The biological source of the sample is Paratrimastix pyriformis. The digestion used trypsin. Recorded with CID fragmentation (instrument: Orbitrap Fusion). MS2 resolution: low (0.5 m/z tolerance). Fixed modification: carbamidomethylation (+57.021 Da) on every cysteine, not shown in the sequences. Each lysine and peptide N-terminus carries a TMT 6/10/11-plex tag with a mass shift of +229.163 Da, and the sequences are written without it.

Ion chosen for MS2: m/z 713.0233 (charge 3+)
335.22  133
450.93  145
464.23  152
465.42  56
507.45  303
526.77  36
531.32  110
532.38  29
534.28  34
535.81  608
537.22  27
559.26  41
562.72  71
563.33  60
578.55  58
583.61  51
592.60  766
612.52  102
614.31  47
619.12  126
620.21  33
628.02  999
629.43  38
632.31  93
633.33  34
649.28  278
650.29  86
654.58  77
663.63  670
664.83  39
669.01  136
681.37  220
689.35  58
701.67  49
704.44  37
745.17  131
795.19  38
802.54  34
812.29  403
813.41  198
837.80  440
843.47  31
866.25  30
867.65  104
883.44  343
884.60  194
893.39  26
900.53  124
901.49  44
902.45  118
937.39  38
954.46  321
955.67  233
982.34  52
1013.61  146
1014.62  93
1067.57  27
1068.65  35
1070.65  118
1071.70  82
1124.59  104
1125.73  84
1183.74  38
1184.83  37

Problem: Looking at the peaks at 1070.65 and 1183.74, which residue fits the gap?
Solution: The residue mass of leucine or isoleucine (L/I) is 113.08, which matches the gap of 113.09.

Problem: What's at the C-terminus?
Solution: The residue is arginine (R).

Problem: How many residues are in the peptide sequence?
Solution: 19 amino acid residues.

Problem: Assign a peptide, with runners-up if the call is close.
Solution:
1) SDVTGPGGIGIAAYNAECR (confidence 99%)

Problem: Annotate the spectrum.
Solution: 628.02 b12^2, 592.60 b11^2, 663.63 b13^2, 535.81 b10^2, 837.80 b16^2, 812.29 y6, 883.44 y7, 954.46 y8, 507.45 b9^2, 649.28 y5, 813.41 y6+i, 884.60 y7+i, 464.23 y3, 1013.61 b9, 450.93 b8^2, 335.22 y2, 745.17 b14^2, 619.12 b12-H2O^2 or y11^2, 900.53 b8, 1070.65 b10, 531.32 b3, 1124.59 y10, 1014.62 b9+i, 632.31 b4 or y5-NH3, 650.29 y5+i, 1125.73 y10+i, 1071.70 b10+i, 654.58 b13-H2O^2, 562.72 y10^2, 689.35 b5, 465.42 y3+i, 614.31 b4-H2O, 901.49 b8+i, 937.39 y8-NH3, 1183.74 b11, 534.28 y9^2, 843.47 b7, 532.38 b3+i, 1067.57 y9

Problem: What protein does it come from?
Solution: isoleucine--tRNA ligase (PAPYR_809, A0ABQ8UWE3), residues 106 to 124.